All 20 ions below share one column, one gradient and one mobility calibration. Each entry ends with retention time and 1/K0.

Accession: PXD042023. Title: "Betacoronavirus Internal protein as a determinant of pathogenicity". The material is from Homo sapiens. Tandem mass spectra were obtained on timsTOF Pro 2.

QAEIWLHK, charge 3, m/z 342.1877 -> 1/K0 0.694, RT 20.5 min
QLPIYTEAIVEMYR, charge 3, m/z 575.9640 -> 1/K0 0.897, RT 48.7 min
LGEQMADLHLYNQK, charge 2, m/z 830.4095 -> 1/K0 1.101, RT 33.0 min
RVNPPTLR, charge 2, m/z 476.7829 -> 1/K0 0.829, RT 13.7 min
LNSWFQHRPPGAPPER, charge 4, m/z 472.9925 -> 1/K0 0.820, RT 24.3 min
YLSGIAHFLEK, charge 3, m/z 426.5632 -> 1/K0 0.795, RT 37.3 min
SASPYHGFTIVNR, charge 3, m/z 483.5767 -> 1/K0 0.784, RT 26.5 min
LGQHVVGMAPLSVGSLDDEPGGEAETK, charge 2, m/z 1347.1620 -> 1/K0 1.401, RT 39.1 min
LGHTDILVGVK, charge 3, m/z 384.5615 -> 1/K0 0.723, RT 26.1 min
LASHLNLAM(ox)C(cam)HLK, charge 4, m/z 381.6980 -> 1/K0 0.760, RT 20.7 min
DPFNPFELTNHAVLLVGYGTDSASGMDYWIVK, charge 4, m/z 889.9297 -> 1/K0 1.047, RT 56.8 min
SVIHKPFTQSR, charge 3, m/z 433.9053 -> 1/K0 0.770, RT 11.2 min
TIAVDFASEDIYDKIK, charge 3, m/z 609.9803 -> 1/K0 0.916, RT 42.0 min
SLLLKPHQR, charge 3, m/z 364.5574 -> 1/K0 0.731, RT 10.7 min
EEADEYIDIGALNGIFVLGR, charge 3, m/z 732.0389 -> 1/K0 0.999, RT 54.9 min
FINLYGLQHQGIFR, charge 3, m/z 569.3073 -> 1/K0 0.868, RT 42.7 min
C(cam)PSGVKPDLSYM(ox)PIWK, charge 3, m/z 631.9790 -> 1/K0 0.886, RT 36.5 min
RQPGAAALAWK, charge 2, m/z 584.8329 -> 1/K0 0.892, RT 20.3 min
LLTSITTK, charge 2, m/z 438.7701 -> 1/K0 0.817, RT 22.7 min
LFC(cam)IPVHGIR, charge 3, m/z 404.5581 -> 1/K0 0.794, RT 36.3 min